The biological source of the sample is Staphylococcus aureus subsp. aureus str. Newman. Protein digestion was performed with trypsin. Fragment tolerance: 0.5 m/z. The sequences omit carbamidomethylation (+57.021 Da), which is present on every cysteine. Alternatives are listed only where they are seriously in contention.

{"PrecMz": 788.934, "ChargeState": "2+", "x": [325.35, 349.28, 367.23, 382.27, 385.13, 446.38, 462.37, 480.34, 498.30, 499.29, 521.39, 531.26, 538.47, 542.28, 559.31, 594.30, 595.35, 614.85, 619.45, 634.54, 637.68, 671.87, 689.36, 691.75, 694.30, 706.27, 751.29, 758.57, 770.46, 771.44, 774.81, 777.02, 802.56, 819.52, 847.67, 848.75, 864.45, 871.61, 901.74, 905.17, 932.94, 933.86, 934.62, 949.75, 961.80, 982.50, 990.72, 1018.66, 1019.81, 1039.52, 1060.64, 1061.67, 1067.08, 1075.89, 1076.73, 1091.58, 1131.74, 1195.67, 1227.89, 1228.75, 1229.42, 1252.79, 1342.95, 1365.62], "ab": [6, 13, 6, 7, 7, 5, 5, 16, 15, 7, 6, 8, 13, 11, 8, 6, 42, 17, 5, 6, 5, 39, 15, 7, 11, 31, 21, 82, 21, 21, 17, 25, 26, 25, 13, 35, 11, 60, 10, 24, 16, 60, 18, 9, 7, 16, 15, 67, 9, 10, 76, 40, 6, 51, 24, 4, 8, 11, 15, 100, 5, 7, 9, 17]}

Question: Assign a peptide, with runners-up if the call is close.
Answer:
  AYNPLFIYGGVGLGK(+8.01) (confidence 99%)

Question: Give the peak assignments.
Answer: 1228.75: y12+, 758.57: y8+, 1018.66: y10+, 871.61: y9+, 595.35: y7+, 671.87: y13++, 706.27: b6+, 819.52: b7+, 614.85: y12++, 1365.62: b13+, 982.50: b8+, 689.36: b6-NH3+, 349.28: b3+, 538.47: y6+, 1195.67: b11+, 542.28: b5-NH3+, 1039.52: b9+, 1019.81: y10+ isotope, 531.26: a5+, 559.31: b5+, 1131.74: y11+, 1252.79: b12+, 382.27: y4+, 325.35: y3+, 521.39: y6-NH3+, 446.38: b4+

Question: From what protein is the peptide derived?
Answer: Chromosomal replication initiator protein DnaA (dnaA, A6QD41), residues 148 to 162.